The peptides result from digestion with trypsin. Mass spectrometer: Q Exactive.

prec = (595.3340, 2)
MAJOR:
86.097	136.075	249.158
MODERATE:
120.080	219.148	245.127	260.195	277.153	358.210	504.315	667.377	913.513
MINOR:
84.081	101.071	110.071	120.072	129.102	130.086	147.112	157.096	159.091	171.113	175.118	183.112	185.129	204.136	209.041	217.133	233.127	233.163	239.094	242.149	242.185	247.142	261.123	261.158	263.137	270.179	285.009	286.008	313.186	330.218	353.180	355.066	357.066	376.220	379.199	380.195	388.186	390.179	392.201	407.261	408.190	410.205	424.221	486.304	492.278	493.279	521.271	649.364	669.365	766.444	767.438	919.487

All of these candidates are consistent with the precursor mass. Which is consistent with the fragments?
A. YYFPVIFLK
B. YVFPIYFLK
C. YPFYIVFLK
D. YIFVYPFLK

The answer is D. Ion matches (b and y): 3 for A, 5 for B, 5 for C and 9 for D.

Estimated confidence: confident
Annotation: 84.08 [imm. K-NH3], 86.10 [imm. L/I], 120.08 [imm. F], 129.10 [y1-H2O], 130.09 [y1-NH3], 136.08 [imm. Y], 147.11 [y1], 217.13 [internal PF-CO], 219.15 [internal FV-CO], 233.13 [internal YP-CO], 233.16 [internal IF-CO], 242.19 [y2-H2O], 245.13 [internal PF], 247.14 [internal FV], 249.16 [a2], 260.20 [y2], 261.12 [internal YP], 261.16 [internal IF], 263.14 [internal VY], 277.15 [b2], 358.21 [internal PFL], 407.26 [y3], 408.19 [internal YPF], 410.21 [internal FVY], 424.22 [b3], 486.30 [y4-H2O], 504.32 [y4], 521.27 [internal YPFL], 667.38 [y5], 766.44 [y6], 913.51 [y7]